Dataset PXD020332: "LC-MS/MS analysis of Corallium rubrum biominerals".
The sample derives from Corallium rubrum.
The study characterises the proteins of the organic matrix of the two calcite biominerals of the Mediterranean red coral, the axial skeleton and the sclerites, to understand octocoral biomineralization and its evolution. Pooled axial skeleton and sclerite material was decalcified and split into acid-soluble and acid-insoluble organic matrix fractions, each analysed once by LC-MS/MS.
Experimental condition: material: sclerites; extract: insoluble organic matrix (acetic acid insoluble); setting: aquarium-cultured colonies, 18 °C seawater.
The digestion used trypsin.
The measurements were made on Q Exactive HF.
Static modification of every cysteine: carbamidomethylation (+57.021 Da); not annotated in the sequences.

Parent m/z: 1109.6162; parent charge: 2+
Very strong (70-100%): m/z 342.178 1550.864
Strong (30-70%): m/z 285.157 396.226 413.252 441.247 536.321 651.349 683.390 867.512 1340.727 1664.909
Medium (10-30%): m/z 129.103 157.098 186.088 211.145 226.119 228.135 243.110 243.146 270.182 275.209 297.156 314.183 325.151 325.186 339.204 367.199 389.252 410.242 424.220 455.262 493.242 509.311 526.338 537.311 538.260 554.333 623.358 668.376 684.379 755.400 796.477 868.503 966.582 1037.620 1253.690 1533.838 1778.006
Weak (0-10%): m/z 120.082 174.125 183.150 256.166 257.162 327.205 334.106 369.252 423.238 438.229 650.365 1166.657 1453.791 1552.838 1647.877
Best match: VGQGVINPLSSEAVALFFNKK (prob. 99%)
Mods: none
Theoretical neutral mass: 2217.2158 Da
Intensity explained: 78%
Bond coverage: 17 of 20
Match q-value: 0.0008
Source protein: Scleritin (I1VRM5)
Position in protein: 37-57
Measured neutral mass: 2217.218 Da
Stretches of unproven order: V1-G2, P8-L9
What each peak is: immonium F at 120.082, a2 at 129.103, b2 at 157.098, int(PL-CO) at 183.150, int(GQ) at 186.088, int(PL) at 211.145, int(IN) at 228.135, int(GQG) at 243.110, int(NK) at 243.146, a3 at 257.162, int(GVI) at 270.182, y2 at 275.209, b3 at 285.157, a4 at 314.183, b4-NH3 at 325.151, int(INP) at 325.186, int(VIN) at 327.205, b4 at 342.178, y3 at 389.252, a5 at 413.252, b5-H2O at 423.238, b5-NH3 at 424.220, b5 at 441.247, a6 at 526.338, y4 at 536.321, b6-NH3 at 537.311, b6 at 554.333, b7-H2O at 650.365, b7-NH3 at 651.349, b7 at 668.376, y5 at 683.390, y6 at 796.477, y7 at 867.512, y8 at 966.582, y9 at 1037.620, y10 at 1166.657, y11 at 1253.690, y12 at 1340.727, y14-NH3 at 1533.838, y14 at 1550.864, y15-NH3 at 1647.877, y15 at 1664.909, y16 at 1778.006